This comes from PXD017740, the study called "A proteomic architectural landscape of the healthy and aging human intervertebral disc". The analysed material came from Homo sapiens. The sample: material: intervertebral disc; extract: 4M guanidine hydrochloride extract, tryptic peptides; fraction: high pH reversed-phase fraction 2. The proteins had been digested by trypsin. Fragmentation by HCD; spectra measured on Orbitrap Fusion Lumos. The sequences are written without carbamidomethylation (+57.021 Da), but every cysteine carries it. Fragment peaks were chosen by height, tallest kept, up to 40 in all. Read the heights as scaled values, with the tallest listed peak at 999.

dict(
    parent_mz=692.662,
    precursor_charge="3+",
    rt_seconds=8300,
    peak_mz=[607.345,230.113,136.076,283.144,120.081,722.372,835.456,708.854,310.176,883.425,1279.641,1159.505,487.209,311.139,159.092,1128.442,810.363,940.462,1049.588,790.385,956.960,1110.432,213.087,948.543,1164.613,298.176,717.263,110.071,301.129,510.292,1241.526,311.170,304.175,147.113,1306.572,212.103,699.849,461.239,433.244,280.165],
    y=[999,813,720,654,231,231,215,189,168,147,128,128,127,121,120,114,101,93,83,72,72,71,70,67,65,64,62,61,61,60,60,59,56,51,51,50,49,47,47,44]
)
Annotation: 147.11 y1; 310.18 y2; 510.29 y4; 607.35 y5; 304.18 y5++; 722.37 y6; 835.46 y7; 948.54 y8; 1049.59 y9; 1164.61 y10; 1279.64 y11; 708.85 y12++; 790.39 y13++; 883.43 y14++; 956.96 y15++; 311.14 b2; 1128.44 b8; 1241.53 b9; 699.85 y12-H2O++; 1110.43 b8-H2O; 283.14 a2; 213.09 internal-DP; 280.17 internal-PSL-H2O; 298.18 internal-PSL; 301.13 internal-YH; 461.24 internal-PSLY; 487.21 internal-WYH; 110.07 H immonium; 120.08 F immonium; 136.08 Y immonium; 159.09 W immonium
Peptide matches:
1) YFWYHN[+0.9840]DTLLDPSLYK - 99%
PTMs: deamidation on N6
Monoisotopic mass: 2074.9676 Da
Backbone bonds with an ion: 14 of 15
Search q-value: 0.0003
From protein: Cartilage intermediate layer protein 1 (CILP, O75339)
Residues: 341-356
Protein's organism: Homo sapiens
Neutral mass: 2074.964 Da
Residues whose order the peaks leave open: S13-L14